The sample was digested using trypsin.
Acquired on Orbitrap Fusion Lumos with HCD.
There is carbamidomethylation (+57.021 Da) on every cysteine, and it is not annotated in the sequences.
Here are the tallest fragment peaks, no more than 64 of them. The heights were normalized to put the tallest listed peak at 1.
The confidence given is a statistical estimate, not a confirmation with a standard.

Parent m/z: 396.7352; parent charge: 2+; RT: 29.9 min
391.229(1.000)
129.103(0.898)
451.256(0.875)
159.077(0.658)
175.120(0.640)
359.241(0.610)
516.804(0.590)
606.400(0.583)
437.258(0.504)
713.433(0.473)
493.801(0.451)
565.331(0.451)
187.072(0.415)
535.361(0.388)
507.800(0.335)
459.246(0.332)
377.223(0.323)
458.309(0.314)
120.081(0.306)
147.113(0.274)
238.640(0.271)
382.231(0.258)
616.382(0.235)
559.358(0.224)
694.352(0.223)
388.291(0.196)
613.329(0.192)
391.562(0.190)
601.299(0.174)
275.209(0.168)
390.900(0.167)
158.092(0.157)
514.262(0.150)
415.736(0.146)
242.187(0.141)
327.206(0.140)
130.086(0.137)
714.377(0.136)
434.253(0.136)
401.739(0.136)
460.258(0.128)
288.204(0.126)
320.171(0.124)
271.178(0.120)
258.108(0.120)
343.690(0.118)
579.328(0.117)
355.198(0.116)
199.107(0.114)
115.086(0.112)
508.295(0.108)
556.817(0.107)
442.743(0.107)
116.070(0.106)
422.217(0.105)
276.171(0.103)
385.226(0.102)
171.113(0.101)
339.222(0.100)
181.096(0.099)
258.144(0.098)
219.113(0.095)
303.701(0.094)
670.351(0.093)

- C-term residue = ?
  Lysine, i.e. K.

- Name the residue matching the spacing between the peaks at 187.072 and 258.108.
  Taking the difference yields 71.036, in agreement with alanine (A), residue mass 71.037.

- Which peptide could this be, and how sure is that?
  DAAFLKK
Assignment confidence: 99%
Runners-up: none in contention

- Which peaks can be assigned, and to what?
  147.113  y1
275.209  y2
388.291  y3
535.361  y4
606.400  y5
303.701  y5 2+
339.222  y6 2+
187.072  b2
258.108  b3
129.103  y1-H2O
130.086  y1-NH3
159.077  a2
120.081  imm(F)

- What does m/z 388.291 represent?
  Peak m/z 388.291 -> y3: the last 3 residues (LKK), charge 1+.

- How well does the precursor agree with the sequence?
  The error is +2.2 ppm, given a calculated m/z of 396.7343.